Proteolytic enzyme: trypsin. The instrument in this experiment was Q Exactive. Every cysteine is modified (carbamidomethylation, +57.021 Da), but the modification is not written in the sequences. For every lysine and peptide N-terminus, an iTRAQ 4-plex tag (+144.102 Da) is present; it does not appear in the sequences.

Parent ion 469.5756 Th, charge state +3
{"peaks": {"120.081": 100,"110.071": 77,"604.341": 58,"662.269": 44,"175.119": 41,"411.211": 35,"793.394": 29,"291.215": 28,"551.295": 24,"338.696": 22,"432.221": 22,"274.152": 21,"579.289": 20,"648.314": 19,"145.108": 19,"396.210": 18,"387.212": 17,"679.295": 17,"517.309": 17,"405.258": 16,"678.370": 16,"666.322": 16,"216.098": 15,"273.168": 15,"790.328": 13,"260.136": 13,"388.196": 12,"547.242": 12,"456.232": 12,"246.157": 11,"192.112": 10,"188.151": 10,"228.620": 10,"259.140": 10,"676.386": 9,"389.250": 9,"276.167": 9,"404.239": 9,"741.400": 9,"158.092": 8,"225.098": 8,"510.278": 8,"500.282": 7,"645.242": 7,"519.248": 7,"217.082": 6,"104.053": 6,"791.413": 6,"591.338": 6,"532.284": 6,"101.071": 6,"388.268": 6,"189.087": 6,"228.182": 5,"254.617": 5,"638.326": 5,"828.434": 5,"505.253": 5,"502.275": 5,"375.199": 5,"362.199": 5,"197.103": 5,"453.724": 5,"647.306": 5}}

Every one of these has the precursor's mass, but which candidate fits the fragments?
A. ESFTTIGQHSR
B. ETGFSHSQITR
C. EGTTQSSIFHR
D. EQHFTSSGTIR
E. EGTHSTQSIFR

Answer: B

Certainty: 0.99
Fragment ions:
101.071: Imm-Q
110.071: Imm-H
120.081: Imm-F
145.108: intact tag
158.092: y1-NH3
175.119: y1
197.103: SH-CO internal
216.098: SQ internal
225.098: SH internal
246.157: a1
259.140: y2-NH3
274.152: b1
276.167: y2
362.199: y6-H2O 2+
375.199: b2
389.250: y3
432.221: b3
500.282: y4-NH3
517.309: y4
551.295: a4
579.289: b4
604.341: y5
638.326: a5
648.314: b5-H2O
666.322: b5
741.400: y6
828.434: y7